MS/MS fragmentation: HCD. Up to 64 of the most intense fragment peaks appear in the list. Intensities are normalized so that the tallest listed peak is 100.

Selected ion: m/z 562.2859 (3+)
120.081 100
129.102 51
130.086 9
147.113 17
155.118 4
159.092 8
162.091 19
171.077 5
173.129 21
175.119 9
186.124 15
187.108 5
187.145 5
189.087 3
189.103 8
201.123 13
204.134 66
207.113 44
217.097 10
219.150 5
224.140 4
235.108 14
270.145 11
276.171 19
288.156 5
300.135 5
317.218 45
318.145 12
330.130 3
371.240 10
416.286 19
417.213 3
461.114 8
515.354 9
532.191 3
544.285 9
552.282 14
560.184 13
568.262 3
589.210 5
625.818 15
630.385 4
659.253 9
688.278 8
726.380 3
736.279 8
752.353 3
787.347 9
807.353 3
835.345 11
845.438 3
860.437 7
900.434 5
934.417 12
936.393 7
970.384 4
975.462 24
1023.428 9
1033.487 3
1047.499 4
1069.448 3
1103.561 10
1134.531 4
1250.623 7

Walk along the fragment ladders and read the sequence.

The uncharged mass of the precursor at m/z 562.2859 (3+) is 1683.836 Da.

The y-ion series, read from the C-terminus, with a start of 19.018 (water plus a proton):
y1 147.113: +128.095 = K
y2 204.134: +57.021 = G
y3 317.218: +113.084 = L/I
y4 416.286: +99.068 = V
y5 515.354: +99.068 = V
y6 630.385: +115.031 = D
y8 860.437: +230.052 = possibly D + D
y9 975.462: +115.025 = D
y10 1103.561: +128.099 = K
y11 1250.623: +147.062 = F
What is left from the last y ion to MH+: 434.22 = a stretch of undetermined residues

Sequence with mass gaps: [434.22 Da]FKD[230.052 Da]DVVLGK. L is written for L/I.

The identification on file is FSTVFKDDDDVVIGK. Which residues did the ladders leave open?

FSTV weighs 434.217, for the gap of 434.22.
DD weighs 230.054, for the gap of 230.052.
The whole peptide comes to 1683.836 Da, against 1683.836 measured.

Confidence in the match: confident
Annotation:
y1 +K	147.113
y2 +G	204.134
y3 +I	317.218
y4 +V	416.286
y5 +V	515.354
y6 +D	630.385
y8 +DD	860.437
y9 +D	975.462
y10 +K	1103.561
y10^2	552.282
y11 +F	1250.623
y11^2	625.818
b2 +FS	235.108
y1-18	129.102
y1-17	130.086
y2-18	186.124
y2-17	187.108
b2-18	217.097
b3-18	318.145
b4-18	417.213
a2	207.113
internal ST-18	171.077
internal TV-28	173.129
internal ST	189.087
internal TV	201.123
internal STV-18	270.145
internal FK	276.171
internal STV	288.156
internal DDV	330.130
internal DDDD	461.114
Imm-F	120.081